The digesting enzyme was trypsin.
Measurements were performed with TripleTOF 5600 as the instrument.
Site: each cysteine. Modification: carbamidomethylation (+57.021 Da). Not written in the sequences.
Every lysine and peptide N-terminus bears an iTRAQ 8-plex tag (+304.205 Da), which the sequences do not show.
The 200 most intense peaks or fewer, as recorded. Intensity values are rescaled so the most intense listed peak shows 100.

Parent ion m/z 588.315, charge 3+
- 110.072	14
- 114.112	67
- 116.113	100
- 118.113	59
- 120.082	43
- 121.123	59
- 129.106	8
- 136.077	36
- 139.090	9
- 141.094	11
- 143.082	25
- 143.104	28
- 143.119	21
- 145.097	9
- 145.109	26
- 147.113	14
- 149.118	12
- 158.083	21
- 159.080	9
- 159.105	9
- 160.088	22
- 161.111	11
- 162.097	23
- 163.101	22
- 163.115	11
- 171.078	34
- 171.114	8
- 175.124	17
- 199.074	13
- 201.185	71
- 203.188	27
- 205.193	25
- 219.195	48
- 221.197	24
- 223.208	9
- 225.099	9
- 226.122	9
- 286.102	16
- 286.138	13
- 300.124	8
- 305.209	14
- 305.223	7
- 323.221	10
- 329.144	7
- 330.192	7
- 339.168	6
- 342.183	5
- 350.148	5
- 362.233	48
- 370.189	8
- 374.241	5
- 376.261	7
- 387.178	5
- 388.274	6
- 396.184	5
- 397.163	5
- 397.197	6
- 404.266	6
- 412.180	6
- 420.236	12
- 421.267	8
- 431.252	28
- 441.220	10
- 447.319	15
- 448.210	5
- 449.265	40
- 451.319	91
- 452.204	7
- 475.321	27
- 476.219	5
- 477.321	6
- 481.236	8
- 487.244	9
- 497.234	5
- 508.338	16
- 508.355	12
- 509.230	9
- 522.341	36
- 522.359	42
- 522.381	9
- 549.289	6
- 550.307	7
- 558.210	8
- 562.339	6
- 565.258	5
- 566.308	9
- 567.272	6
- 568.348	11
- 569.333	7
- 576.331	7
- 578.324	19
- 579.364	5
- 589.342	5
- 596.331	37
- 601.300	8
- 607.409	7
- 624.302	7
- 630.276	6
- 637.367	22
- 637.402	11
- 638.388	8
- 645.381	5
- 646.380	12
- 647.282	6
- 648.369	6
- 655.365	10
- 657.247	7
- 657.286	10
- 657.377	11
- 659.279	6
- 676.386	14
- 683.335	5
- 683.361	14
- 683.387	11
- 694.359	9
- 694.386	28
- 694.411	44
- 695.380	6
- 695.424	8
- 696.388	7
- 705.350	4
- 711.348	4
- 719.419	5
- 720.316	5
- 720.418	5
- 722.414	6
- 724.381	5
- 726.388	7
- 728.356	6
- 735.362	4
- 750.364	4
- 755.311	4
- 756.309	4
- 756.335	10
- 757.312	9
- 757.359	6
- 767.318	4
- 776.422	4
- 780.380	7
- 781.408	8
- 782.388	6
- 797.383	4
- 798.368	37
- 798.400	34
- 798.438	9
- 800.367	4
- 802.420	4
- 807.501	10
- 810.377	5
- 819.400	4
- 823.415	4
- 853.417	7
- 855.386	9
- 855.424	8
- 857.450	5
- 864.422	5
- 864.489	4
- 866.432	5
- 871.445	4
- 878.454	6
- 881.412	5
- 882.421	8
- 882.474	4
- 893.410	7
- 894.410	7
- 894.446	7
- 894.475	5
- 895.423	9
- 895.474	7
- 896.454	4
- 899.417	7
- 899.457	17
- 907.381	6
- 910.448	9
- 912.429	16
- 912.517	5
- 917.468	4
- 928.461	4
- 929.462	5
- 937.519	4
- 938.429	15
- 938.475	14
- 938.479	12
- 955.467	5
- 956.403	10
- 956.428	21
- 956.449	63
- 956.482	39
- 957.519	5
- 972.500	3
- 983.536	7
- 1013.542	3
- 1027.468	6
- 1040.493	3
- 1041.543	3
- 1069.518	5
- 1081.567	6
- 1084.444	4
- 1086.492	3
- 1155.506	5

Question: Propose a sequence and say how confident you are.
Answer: GSFSDTGLGDAK - 99%

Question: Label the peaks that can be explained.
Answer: 116.11 [reporter], 451.32 [y1], 114.11 [reporter], 956.45 [b7], 118.11 [reporter], 362.23 [b1], 694.41 [y4], 522.36 [y2], 449.27 [b2], 596.33 [b3], 798.40 [b5], 431.25 [b2-H2O], 578.32 [b3-H2O], 899.46 [b6], 676.39 [y4-H2O], 683.36 [b4], 286.14 [int. LGD], 568.35 [a3], 807.50 [y5], 421.27 [a2], 780.38 [b5-H2O], 871.45 [a6]

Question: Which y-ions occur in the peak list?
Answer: y1, y2, y4 and y5.

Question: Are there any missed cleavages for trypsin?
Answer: No.

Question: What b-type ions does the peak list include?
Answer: b1, b2, b3, b4, b5, b6 and b7.

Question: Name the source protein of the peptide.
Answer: Thyroid hormone receptor associated protein 3 (THRAP3, A0ABI7YUA9), residues 377 to 388.